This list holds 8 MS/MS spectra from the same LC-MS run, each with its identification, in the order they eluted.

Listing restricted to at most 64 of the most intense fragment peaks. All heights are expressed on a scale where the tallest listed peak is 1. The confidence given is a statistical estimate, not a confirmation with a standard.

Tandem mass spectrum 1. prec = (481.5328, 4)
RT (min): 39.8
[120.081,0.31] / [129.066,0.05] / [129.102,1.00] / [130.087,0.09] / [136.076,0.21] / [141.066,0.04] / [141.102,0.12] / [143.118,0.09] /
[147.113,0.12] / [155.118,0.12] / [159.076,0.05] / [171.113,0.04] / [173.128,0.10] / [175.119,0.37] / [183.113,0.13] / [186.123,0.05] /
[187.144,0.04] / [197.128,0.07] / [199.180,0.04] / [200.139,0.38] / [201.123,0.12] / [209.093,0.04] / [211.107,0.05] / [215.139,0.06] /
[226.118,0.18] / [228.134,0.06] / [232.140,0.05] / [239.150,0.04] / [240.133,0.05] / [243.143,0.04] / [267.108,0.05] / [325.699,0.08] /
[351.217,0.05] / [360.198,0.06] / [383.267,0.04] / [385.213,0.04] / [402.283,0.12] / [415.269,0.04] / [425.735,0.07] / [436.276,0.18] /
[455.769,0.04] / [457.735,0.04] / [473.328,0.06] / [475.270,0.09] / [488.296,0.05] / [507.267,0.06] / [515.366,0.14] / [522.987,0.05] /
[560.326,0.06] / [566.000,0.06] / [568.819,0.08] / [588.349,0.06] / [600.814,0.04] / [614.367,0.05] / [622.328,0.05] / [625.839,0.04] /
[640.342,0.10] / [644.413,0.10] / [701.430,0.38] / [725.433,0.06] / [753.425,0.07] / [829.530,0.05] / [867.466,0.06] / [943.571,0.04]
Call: NIEVRPASINKGEIVKR
Confidence in the match: confident, 99%
Mass error: -2.1 ppm; Explained intensity: 30%; Cleavages seen: 10 of 16
Peak identities: 175.12 = y1 | 200.14 = a2 | 211.11 = b2-NH3 | 228.13 = b2 | 351.22 = y6 2+ | 402.28 = y3 | 415.27 = y7 2+ | 515.37 = y4 | 522.99 = y14 3+ | 566.00 = y15 3+ | 644.41 = y5 | 701.43 = y6 | 725.43 = y13-H2O 2+ | 829.53 = y7 | 867.47 = b8 | 943.57 = y8

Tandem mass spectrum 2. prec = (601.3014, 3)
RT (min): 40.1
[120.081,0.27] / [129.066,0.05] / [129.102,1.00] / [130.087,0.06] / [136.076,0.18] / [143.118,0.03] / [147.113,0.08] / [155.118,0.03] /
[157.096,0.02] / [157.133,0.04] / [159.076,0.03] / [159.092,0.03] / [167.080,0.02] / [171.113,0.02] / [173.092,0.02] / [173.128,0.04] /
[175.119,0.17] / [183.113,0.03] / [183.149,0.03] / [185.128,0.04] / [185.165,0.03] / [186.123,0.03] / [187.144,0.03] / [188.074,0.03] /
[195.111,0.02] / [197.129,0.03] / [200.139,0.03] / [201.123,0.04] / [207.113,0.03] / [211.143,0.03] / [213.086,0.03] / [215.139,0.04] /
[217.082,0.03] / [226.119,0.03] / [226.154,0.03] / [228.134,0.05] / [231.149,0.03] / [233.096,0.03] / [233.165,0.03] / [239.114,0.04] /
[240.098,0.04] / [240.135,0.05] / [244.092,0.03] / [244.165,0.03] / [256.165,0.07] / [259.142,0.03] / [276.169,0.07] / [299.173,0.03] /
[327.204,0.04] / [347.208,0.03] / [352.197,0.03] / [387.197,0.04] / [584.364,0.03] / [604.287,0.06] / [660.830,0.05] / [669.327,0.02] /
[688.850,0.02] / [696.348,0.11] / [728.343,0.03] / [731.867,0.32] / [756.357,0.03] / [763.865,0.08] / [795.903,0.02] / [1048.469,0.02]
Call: FKAALAAYEEREM[Oxidation]TR
Confidence in the match: fairly confident, 90%
Mass error: -0.3 ppm; Explained intensity: 26%; Cleavages seen: 4 of 14
Peak identities: 120.08 = F immonium | 136.08 = Y immonium | 175.12 = y1 | 256.17 = internal AAL | 259.14 = b2-NH3 | 276.17 = b2 | 347.21 = b3 | 584.36 = b6-H2O | 696.35 = y12-CH4SO 2+ | 728.34 = y12 2+ | 763.87 = b13 2+

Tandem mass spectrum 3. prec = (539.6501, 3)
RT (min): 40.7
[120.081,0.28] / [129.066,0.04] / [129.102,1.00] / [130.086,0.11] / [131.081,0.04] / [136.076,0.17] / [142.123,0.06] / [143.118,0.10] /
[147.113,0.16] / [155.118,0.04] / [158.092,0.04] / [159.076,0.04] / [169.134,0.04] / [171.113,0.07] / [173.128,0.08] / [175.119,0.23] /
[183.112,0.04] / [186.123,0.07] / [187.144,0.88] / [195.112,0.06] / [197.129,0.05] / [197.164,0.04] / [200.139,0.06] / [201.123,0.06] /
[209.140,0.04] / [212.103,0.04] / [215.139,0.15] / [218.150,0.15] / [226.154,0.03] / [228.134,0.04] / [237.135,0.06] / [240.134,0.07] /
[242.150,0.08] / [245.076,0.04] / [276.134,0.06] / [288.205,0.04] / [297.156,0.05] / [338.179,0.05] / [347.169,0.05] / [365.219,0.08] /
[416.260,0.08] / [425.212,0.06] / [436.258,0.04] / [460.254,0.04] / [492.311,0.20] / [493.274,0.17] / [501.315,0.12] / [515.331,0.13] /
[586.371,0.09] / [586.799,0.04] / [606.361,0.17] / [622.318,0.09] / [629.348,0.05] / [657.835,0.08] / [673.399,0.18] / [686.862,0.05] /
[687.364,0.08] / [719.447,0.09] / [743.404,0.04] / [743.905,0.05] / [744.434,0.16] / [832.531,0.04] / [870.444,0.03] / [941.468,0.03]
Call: TIEGKQQLIIGAFAK
Confidence in the match: confident, 99%
Mass error: -0.8 ppm; Explained intensity: 54%; Cleavages seen: 9 of 14
Peak identities: 120.08 = F immonium | 129.10 = y1-H2O | 130.09 = y1-NH3 | 147.11 = y1 | 183.11 = y3 2+ | 187.14 = a2 | 197.13 = b2-H2O | 200.14 = y2-H2O | 201.12 = y2-NH3 | 215.14 = b2 | 218.15 = y2 | 242.15 = internal IGA | 276.13 = internal GAF | 347.17 = internal GAFA | 365.22 = y3 | 436.26 = y4 | 493.27 = y5 | 606.36 = y6 | 719.45 = y7 | 832.53 = y8

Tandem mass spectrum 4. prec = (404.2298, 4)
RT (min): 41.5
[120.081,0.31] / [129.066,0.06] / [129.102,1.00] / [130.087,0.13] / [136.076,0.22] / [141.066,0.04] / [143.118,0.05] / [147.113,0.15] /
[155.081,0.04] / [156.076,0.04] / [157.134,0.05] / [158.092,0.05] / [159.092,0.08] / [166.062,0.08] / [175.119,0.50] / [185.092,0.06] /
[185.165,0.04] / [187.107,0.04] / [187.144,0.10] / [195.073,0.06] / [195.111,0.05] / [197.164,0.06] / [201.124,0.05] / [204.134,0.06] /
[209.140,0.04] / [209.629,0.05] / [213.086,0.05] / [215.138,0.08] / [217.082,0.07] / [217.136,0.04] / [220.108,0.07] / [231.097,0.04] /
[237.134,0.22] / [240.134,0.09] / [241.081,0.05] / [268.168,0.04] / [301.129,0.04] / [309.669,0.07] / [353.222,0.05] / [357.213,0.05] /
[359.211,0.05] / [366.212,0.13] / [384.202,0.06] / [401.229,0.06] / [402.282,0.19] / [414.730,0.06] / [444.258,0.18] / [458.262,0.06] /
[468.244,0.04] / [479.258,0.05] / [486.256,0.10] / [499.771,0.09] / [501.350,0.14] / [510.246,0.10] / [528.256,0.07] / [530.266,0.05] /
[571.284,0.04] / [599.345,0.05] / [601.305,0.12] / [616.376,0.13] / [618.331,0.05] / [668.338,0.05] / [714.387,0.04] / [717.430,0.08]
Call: KIDELQGVIAESRR
Confidence in the match: confident, 99%
Mass error: +0.3 ppm; Explained intensity: 28%; Cleavages seen: 8 of 13
Peak identities: 158.09 = y1-NH3 | 175.12 = y1 | 209.63 = y3 2+ | 309.67 = y5 2+ | 357.21 = b3 | 366.21 = y6 2+ | 384.20 = b7-NH3 2+ | 401.23 = y3-NH3 | 444.26 = y8 2+ | 458.26 = a4 | 468.24 = b4-H2O | 486.26 = b4 | 499.77 = y9-NH3 2+ | 530.27 = y4-NH3 | 599.35 = b5 | 601.31 = y5-NH3 | 618.33 = y5 | 714.39 = y6-NH3
Further peaks fit a co-eluting peptide: VHFGSLEETDVVKR (4+, m/z 404.72): 237.13 = b2 | 402.28 = y3 | 501.35 = y4 | 528.26 = b5 | 616.38 = y5 | 717.43 = y6

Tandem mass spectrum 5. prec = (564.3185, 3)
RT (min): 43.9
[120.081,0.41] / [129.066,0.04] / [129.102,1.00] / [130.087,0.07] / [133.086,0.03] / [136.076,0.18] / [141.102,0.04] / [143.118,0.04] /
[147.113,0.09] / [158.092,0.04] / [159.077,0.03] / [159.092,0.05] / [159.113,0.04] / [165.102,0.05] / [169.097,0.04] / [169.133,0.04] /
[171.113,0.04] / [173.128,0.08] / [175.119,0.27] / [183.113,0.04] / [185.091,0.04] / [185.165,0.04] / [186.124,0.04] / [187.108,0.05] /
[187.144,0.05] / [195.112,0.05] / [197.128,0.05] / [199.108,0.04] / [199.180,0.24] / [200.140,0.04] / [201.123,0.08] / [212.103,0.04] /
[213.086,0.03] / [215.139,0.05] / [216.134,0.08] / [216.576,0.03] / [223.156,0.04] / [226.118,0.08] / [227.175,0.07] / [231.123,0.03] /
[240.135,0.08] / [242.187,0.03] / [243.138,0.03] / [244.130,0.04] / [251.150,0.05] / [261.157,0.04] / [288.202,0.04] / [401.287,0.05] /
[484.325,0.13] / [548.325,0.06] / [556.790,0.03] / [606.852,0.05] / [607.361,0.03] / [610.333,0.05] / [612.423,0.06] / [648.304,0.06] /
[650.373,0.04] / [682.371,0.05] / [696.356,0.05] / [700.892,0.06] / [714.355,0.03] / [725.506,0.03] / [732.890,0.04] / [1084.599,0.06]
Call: LLTSKDDELKM[Oxidation]IIR
Confidence in the match: fairly confident, 90%
Mass error: +0.1 ppm; Explained intensity: 24%; Cleavages seen: 6 of 13
Peak identities: 158.09 = y1-NH3 | 175.12 = y1 | 199.18 = a2 | 227.18 = b2 | 288.20 = y2 | 401.29 = y3 | 484.33 = y4-CH4SO | 548.33 = y4 | 612.42 = y5-CH4SO | 682.37 = y11 2+ | 700.89 = y12-CH4SO 2+ | 725.51 = y6-CH4SO | 732.89 = y12 2+ | 1084.60 = y9-CH4SO

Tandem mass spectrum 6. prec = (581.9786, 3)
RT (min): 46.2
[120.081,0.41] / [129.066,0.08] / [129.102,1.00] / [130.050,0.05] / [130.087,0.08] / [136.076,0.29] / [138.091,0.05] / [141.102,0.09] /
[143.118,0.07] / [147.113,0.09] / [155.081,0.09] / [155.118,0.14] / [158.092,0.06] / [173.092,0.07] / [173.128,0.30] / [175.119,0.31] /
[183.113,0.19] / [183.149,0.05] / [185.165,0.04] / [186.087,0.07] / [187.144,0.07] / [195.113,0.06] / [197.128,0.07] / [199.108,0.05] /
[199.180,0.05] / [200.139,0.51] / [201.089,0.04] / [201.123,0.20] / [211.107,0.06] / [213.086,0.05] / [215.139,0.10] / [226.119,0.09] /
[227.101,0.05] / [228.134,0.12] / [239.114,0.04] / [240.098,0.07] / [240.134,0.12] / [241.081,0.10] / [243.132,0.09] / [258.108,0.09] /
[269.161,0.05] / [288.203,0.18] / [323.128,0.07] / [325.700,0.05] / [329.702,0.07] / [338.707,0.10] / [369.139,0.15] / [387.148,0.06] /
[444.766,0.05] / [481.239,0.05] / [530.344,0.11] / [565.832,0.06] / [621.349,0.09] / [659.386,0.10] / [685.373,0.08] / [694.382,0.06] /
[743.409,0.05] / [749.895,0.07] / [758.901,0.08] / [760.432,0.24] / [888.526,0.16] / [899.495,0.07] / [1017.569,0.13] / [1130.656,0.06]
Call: NLEEQLEKTENKLR
Confidence in the match: confident, 99%
Mass error: -1.3 ppm; Explained intensity: 36%; Cleavages seen: 10 of 13
Peak identities: 158.09 = y1-NH3 | 175.12 = y1 | 200.14 = a2 | 211.11 = b2-NH3 | 228.13 = b2 | 288.20 = y2 | 369.14 = internal EEQ-H2O | 387.15 = internal EEQ | 444.77 = y7 2+ | 530.34 = y4 | 565.83 = y9 2+ | 621.35 = y10-NH3 2+ | 659.39 = y5 | 685.37 = y11-H2O 2+ | 694.38 = y11 2+ | 743.41 = y6-NH3 | 749.90 = y12-H2O 2+ | 758.90 = y12 2+ | 760.43 = y6 | 888.53 = y7 | 1017.57 = y8 | 1130.66 = y9

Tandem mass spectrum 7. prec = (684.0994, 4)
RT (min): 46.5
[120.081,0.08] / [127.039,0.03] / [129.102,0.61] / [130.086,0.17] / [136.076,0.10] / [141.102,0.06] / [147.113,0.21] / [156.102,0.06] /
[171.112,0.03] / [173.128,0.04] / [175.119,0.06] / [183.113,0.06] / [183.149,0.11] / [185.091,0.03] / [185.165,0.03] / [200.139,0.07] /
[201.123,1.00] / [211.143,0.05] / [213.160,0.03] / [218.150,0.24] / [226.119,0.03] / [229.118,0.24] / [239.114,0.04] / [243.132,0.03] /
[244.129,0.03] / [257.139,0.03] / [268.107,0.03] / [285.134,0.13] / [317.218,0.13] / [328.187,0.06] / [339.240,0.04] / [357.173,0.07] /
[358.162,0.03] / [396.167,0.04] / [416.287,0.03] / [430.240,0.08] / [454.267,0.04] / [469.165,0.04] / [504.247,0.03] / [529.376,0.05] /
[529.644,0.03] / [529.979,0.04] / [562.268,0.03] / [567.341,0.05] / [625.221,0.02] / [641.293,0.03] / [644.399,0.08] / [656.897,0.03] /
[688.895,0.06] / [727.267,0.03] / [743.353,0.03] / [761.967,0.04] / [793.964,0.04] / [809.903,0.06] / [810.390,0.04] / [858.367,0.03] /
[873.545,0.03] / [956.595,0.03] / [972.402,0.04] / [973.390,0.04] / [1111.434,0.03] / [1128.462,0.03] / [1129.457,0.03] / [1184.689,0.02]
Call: DIQFHTDDSSPLKDIM[Oxidation]TKDLVVAK selected as M+1
Confidence in the match: fairly confident, 90%
Explained intensity: 80%; Cleavages seen: 14 of 23
Peak identities: 120.08 = F immonium | 129.10 = y1-H2O | 130.09 = y1-NH3 | 147.11 = y1 | 171.11 = internal VA | 183.15 = internal PL-CO | 185.09 = internal SP | 185.17 = internal LV-CO | 200.14 = y2-H2O | 201.12 = a2 | 211.14 = internal PL | 213.16 = internal LV | 218.15 = y2 | 229.12 = b2 | 239.11 = internal HT | 244.13 = internal KD | 257.14 = internal FH-CO | 285.13 = internal FH | 317.22 = y3 | 328.19 = internal DLV | 339.24 = internal PLK | 357.17 = b3 | 416.29 = y4 | 454.27 = internal PLKD | 469.17 = internal HTDD | 504.25 = b4 | 529.38 = y5 | 529.64 = y14 3+ | 529.98 = y14 3+ iso1 | 567.34 = y10 2+ | 644.40 = y6 | 656.90 = y12-CH4SO 2+ | 688.90 = y12 2+ | 761.97 = y14-CH4SO 2+ | 793.96 = y14 2+ | 873.55 = y8 | 972.40 = b8 | 1128.46 = b10-H2O | 1129.46 = b10-NH3 | 1184.69 = y11-CH4SO

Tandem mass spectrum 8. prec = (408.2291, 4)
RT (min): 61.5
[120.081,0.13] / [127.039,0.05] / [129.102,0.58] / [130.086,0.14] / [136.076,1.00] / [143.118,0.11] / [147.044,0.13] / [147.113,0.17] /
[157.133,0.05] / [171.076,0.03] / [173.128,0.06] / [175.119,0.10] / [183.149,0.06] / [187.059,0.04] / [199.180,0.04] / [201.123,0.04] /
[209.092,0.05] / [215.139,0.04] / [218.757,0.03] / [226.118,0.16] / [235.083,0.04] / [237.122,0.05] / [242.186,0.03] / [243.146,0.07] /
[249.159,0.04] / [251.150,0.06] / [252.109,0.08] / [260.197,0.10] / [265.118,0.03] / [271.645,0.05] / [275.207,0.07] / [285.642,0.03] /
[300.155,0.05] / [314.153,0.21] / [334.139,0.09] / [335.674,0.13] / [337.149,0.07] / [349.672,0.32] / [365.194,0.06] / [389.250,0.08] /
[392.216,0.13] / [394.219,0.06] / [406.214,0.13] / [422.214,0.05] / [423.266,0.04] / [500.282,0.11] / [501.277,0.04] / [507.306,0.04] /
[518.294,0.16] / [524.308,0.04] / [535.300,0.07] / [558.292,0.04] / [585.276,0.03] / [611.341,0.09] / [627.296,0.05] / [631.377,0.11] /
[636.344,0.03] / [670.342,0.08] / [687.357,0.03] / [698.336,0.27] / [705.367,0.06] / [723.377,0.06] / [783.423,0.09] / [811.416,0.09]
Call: YGLNHITSLIENKK
Confidence in the match: fairly confident, 90%
Mass error: -0.8 ppm; Explained intensity: 39%; Cleavages seen: 6 of 13
Peak identities: 129.10 = y1-H2O | 130.09 = y1-NH3 | 136.08 = Y immonium | 147.11 = y1 | 275.21 = y2 | 365.19 = internal LNH | 389.25 = y3 | 422.21 = internal GLNH | 500.28 = y4-H2O | 518.29 = y4 | 585.28 = b5 | 631.38 = y5

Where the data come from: The digesting enzyme was trypsin. Data were collected with HCD fragmentation on Q Exactive.